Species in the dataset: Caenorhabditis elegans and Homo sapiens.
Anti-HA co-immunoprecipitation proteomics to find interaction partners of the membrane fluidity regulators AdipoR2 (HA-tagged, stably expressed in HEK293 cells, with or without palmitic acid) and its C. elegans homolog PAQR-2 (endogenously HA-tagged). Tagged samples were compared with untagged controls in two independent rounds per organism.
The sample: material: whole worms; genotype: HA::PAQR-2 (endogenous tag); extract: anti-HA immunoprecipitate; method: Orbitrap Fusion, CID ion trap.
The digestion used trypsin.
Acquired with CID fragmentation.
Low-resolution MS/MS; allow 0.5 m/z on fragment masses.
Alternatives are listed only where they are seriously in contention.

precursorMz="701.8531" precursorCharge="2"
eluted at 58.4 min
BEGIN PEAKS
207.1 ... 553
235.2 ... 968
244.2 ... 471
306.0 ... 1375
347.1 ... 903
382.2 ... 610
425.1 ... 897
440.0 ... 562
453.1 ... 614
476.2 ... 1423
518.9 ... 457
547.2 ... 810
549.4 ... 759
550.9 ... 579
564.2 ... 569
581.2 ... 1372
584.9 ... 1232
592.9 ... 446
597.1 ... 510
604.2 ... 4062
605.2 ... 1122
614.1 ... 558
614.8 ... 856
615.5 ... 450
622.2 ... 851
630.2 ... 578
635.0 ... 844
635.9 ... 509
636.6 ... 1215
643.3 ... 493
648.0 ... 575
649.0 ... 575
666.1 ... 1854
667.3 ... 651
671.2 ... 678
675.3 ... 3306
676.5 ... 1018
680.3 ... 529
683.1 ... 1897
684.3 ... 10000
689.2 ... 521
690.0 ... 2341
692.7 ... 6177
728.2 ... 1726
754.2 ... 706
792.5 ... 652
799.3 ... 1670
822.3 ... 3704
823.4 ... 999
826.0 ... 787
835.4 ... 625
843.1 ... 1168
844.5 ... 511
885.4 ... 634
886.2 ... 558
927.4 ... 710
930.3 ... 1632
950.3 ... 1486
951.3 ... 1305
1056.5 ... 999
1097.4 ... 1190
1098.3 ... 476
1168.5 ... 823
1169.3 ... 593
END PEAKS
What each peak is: 347.1 (y3 +TVK) | 476.2 (y4 +E) | 547.2 (y5 +A) | 604.2 (y6 +G) | 675.3 (y7 +A) | 822.3 (y8 +F) | 950.3 (y9 +Q) | 1097.4 (y10 +F) | 549.4 (y10²⁺) | 1168.5 (y11 +A) | 584.9 (y11²⁺) | 235.2 (b2 +AY) | 306.0 (b3 +A) | 453.1 (b4 +F) | 581.2 (b5 +Q) | 728.2 (b6 +F) | 799.3 (b7 +A) | 927.4 (b9 +GA) | 564.2 (b5-NH3) | 207.1 (a2) | 425.1 (a4) | 692.7 (prec-H2O²⁺) | 605.2 (y6 13C) | 676.5 (y7 13C) | 823.4 (y8 13C) | 1098.3 (y10 13C) | 1169.3 (y11 13C)
Hits:
1. AYAFQFAGAETVK: 0.99
Modified residues: none; Elemental formula: C66H95N15O19; Precursor error: -0.9 ppm; Intensity explained: 51%; Cleavages seen: 9 of 12; Protein: Acyl-coenzyme A oxidase acox-1.1 (acox-1.1, O62140); Location: 351-363; Species: Caenorhabditis elegans; Neutral mass: 1401.692 Da; Stretches of unproven order: A1-Y2, T11-K13